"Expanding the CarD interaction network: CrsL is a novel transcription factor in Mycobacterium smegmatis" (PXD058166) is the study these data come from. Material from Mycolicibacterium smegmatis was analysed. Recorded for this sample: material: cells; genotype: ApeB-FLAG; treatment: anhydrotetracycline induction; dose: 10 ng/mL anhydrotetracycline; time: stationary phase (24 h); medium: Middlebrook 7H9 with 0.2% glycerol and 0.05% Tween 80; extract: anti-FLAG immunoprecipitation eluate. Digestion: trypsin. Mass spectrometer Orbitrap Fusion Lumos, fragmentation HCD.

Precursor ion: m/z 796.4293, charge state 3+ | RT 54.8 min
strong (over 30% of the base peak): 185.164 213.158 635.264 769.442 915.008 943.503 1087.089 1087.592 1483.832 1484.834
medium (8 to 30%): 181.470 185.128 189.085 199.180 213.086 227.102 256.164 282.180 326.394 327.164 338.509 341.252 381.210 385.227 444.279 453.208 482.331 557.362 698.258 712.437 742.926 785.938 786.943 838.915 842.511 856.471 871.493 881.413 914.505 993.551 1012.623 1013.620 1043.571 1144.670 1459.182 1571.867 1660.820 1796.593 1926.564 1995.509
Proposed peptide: LAALLTQPGTTYDVSSPDLPTVK
P(correct): 90%
Observed mass: 2386.266 Da
Order not shown by the fragments: L1-A2, T6-Q7, P8-V14, P17-D18, P20-K23
Peak assignments:
- y9, 943.503
- internal-PGTTYD, 635.264
- y7, 769.442
- y4, 444.279
- y8, 856.471
- b3, 256.164
- y5, 557.362
- y16++, 838.915
- b5, 482.331
- y7++, 385.227
- b2, 185.128
- internal-TQP, 327.164